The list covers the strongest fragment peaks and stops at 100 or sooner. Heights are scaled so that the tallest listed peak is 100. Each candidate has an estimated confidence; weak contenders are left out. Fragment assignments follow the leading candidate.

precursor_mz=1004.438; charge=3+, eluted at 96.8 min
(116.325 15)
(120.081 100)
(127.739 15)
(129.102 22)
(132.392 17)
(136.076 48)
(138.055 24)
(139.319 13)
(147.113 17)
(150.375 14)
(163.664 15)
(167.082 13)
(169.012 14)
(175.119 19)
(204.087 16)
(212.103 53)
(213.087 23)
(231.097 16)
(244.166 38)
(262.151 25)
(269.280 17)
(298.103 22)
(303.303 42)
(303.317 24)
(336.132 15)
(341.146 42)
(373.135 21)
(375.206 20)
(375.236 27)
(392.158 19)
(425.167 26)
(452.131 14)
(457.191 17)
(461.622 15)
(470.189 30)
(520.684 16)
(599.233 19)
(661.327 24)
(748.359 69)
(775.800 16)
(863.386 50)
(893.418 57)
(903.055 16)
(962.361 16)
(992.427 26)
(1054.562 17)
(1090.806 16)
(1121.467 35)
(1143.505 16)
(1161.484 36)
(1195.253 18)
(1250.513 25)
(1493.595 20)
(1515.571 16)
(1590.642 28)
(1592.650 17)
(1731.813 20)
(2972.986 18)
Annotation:
120.081 → F immonium
175.119 → y1
262.151 → y2
298.103 → b3-H2O
341.146 → int. PNE
373.135 → int. NEE
375.236 → y3
470.189 → b5-H2O
599.233 → int. PNEEE
661.327 → y6
748.359 → y7
863.386 → y8
992.427 → y9
1121.467 → y10
1161.484 → b11
1250.513 → y11
1493.595 → y13
1590.642 → y14
Sequence: EGEATKDSLDDLFPNEEEEDSGNDLSR [probable]
PTMs: none; Backbone bonds with an ion: 12 of 26; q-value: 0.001; Stretches of unproven order: E1-D11, L12-F13, N15-E16, G22-D24

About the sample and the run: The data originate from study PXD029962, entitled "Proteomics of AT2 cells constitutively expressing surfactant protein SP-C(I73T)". The analysed material came from Mus musculus. Experimental condition: strain: C57BL/6J; material: isolated lung alveolar type 2 cells; genotype: Sftpc I73T knock-in (I73T/CreERT). Proteins were cut into peptides with trypsin. The spectra come from Q Exactive HF, and fragmentation was by HCD.